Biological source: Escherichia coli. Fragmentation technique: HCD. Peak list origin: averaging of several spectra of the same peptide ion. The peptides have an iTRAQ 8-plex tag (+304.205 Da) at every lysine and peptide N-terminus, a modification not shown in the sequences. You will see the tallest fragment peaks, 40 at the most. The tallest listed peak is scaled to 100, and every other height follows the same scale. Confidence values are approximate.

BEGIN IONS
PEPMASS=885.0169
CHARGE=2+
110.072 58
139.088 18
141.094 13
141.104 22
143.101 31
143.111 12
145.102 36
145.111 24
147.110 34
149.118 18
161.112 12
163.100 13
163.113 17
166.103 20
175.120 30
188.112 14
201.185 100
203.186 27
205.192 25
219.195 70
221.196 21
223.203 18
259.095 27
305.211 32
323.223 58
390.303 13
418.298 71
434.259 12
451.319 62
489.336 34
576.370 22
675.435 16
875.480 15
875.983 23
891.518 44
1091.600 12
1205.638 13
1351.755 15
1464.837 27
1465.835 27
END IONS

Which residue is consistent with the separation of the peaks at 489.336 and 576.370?
The match is serine (S): gap 87.034, residue mass 87.032.

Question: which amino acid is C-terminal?
Lysine, written K.

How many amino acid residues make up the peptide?
The peptide has 11 residues.

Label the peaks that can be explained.
- 305.211: tag ion
- 390.303: a1
- 418.298: b1
- 451.319: y1
- 489.336: b2
- 576.370: b3
- 675.435: b4
- 891.518: b6
- 1091.600: b8
- 1205.638: b9
- 1351.755: y10

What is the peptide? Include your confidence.
LASVTDAENIK
Assignment confidence: 0.99

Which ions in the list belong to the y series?
y1 and y10.

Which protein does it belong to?
Uncharacterized protein YjjA (yjjA, P18390), residues 87 to 97.

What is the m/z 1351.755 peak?
The peak at m/z 1351.755 is assigned to y10, which represents the last 10 residues (ASVTDAENIK), charge 1+.

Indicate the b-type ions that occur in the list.
b1, b2, b3, b4, b6, b8 and b9.